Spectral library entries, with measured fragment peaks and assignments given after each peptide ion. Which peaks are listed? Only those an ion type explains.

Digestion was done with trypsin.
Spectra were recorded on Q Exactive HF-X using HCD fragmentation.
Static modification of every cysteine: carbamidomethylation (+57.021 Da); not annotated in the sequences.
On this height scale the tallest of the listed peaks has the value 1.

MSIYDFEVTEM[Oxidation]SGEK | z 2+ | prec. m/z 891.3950
BEGIN PEAKS
129.104 0.172 = y1-18
136.078 1.000 = imm Y
147.115 0.191 = y1
219.083 0.319 = b2
314.158 0.524 = b3-18
332.168 0.243 = b3
733.347 0.149 = y7-64
797.344 0.364 = y7
896.414 0.306 = y8
1025.461 0.278 = y9
1172.529 0.226 = y10
1287.559 0.302 = y11
1450.621 0.291 = y12
END PEAKS
Confidence: confident

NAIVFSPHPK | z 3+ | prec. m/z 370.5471
BEGIN PEAKS
110.073 0.280 = imm H
120.083 0.928 = imm F
129.104 0.702 = y1-18
130.088 0.204 = y1-17
147.115 0.369 = y1
158.095 0.769 = a2
186.090 0.275 = b2
226.158 0.214 = y2-18
244.169 1.000 = y2
271.181 0.177 = a3
299.176 0.156 = b3
381.229 0.184 = y3
478.284 0.404 = y4
565.319 0.346 = y5
712.387 0.458 = y6
END PEAKS
Confidence: confident

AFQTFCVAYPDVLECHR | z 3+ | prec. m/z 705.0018
BEGIN PEAKS
101.073 0.309 = imm Q
120.083 0.662 = imm F
133.045 0.122 = imm C(cam)
136.078 0.497 = imm Y
175.122 0.133 = y1
191.121 0.538 = a2
219.116 0.301 = b2
331.148 0.265 = internal-CVA
472.215 0.126 = y3
513.252 0.480 = y8^2+
594.782 0.116 = y9^2+
601.257 0.179 = y4
714.344 0.237 = y5
813.413 0.167 = y6
1025.497 1.000 = y8
1188.561 0.216 = y9
1259.599 0.228 = y10
END PEAKS
Confidence: confident